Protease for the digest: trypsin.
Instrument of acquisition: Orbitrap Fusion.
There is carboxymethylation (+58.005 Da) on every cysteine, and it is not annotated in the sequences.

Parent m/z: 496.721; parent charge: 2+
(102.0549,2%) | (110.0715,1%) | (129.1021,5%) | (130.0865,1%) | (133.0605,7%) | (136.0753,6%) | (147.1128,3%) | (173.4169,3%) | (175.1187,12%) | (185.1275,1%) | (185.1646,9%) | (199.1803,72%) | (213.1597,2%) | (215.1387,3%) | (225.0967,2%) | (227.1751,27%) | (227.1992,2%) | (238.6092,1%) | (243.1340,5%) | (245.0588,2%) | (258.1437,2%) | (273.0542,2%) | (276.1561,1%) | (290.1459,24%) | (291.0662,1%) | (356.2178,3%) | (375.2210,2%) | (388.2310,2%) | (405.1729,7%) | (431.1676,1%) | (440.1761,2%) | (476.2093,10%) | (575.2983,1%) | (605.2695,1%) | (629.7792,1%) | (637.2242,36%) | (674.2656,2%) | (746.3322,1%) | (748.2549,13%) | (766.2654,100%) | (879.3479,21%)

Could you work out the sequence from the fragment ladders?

For the precursor at m/z 496.721 in charge state 2+, the neutral mass is 991.427 Da.

The y ions, taken from the C-terminus, build up from water plus a proton (19.018):
y1 175.1187: +156.1009 = R
y2 290.1459: +115.0272 = D
y3 405.1729: +115.0270 = D
y4 476.2093: +71.0364 = A
y5 637.2242: +161.0149 = C(+58.01)
y6 766.2654: +129.0412 = E
y7 879.3479: +113.0825 = L/I
From the final y ion to the full peptide (MH+): 113.09 = L/I

Here is the b series, read from the N-terminus and starting from a proton (1.007):
b2 227.1751: +226.1678 = maybe L/I + L/I
b3 356.2178: +129.0427 = E

For the matched peptide, LLECADDR, the calculated mass is 991.428 Da. Telling L from I takes more than these masses.

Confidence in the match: 0.99
Ions assigned: 102.0549 Imm-E; 175.1187 y1; 199.1803 a2; 215.1387 int(LE-CO); 227.1751 b2; 238.6092 y4²⁺; 243.1340 int(LE); 273.0542 int(EC-H2O); 290.1459 y2; 291.0662 int(EC); 356.2178 b3; 405.1729 y3; 440.1761 y7²⁺; 476.2093 y4; 637.2242 y5; 748.2549 y6-H2O; 766.2654 y6; 879.3479 y7